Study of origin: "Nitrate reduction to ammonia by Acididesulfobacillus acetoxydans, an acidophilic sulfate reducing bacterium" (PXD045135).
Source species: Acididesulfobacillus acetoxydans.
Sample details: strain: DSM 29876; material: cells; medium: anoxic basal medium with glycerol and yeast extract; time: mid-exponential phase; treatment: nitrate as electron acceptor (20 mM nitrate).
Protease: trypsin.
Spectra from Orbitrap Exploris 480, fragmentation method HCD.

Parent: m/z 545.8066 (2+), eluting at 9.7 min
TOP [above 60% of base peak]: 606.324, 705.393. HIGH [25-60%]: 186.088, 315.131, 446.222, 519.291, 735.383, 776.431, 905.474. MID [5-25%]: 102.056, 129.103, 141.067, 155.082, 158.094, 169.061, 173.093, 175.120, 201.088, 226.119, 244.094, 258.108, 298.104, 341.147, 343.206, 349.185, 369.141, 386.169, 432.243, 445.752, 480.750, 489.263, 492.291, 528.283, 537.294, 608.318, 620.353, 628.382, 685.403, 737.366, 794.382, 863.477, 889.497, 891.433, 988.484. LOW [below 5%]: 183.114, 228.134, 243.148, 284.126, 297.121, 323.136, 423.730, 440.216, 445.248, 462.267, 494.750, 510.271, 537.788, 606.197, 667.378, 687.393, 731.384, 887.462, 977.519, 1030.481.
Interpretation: LNKDQFVAR
Posterior probability: 99%
Alternative assignments: none found
Elemental formula: C48H79N15O14; Bonds covered: 6 of 8; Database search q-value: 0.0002; Taxon: Acididesulfobacillus acetoxydans; Neutral mass: 1089.599 Da; Order not shown by the fragments: F6-A8
Fragment annotation:
mz,ion
158.094,y1-NH3+
175.120,y1+
228.134,b2+
423.730,y7-NH3++
432.243,y7++
480.750,y8-NH3++
489.263,y8++
492.291,y4+
537.294,precursor-NH3++
620.353,y5+
735.383,y6+
863.477,y7+
977.519,y8+
Apparently also in the isolation window: AEGFGPEVKR (2+), giving b2+ 201.088, b3+ 258.108, y5+ 628.382, y6+ 685.403, y8+ 889.497